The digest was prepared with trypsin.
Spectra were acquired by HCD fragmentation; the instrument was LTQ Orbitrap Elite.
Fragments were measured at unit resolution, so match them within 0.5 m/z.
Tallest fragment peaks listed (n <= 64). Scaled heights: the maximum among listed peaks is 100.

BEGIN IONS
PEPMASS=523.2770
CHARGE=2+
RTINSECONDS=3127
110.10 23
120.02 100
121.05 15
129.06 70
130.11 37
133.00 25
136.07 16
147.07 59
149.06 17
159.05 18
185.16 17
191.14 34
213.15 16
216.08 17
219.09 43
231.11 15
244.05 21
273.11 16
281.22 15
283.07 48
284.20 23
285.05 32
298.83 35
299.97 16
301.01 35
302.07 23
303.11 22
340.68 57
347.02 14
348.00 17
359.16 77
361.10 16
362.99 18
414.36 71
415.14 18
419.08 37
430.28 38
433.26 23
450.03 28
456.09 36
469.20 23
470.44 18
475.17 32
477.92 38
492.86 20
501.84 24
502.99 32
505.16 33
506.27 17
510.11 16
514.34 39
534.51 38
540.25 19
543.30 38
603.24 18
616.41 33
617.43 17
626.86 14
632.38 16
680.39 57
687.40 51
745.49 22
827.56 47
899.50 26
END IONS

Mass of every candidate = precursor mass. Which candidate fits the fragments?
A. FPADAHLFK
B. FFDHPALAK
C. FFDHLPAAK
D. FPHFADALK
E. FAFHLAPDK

Answer: E (FAFHLAPDK). Matched b and y ion counts: 5 for A, 4 for B, 4 for C, 4 for D and 15 for E.

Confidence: near certain
Explained peaks: 359.16 y3; 414.36 y7²⁺; 129.06 y1-H2O; 147.07 y1; 340.68 y6²⁺; 680.39 y6; 687.40 b6; 827.56 y7; 219.09 b2; 514.34 parent-H2O²⁺; 543.30 y5; 430.28 y4; 191.14 a2; 616.41 b5; 899.50 b8; 110.10 imm. H; 617.43 b5+i